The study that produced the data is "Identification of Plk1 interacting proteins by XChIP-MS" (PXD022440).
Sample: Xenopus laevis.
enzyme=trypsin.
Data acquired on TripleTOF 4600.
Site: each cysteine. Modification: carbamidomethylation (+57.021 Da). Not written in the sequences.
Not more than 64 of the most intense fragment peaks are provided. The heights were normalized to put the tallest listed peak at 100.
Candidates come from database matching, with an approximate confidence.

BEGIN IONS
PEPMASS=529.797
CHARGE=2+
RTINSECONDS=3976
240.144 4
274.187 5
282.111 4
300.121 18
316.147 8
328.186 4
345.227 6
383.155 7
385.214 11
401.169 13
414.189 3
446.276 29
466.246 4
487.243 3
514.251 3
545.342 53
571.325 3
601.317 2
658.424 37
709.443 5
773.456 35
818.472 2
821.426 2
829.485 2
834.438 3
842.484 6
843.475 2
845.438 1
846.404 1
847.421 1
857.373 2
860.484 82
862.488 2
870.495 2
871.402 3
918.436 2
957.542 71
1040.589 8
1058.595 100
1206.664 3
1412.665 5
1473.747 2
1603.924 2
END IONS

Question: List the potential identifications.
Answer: TPSDIVTAVR
Certainty: high, 99%

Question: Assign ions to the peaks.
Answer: [(274.19, "y2"), (345.23, "y3"), (446.28, "y4"), (545.34, "y5"), (658.42, "y6"), (773.46, "y7"), (860.48, "y8"), (957.54, "y9"), (401.17, "b4"), (514.25, "b5"), (842.48, "y8-H2O"), (383.16, "b4-H2O"), (1058.60, "precursor"), (282.11, "internal PSD-H2O"), (300.12, "internal PSD"), (328.19, "internal DIV")]

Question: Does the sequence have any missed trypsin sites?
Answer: None.

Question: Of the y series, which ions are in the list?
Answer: y2, y3, y4, y5, y6, y7, y8 and y9.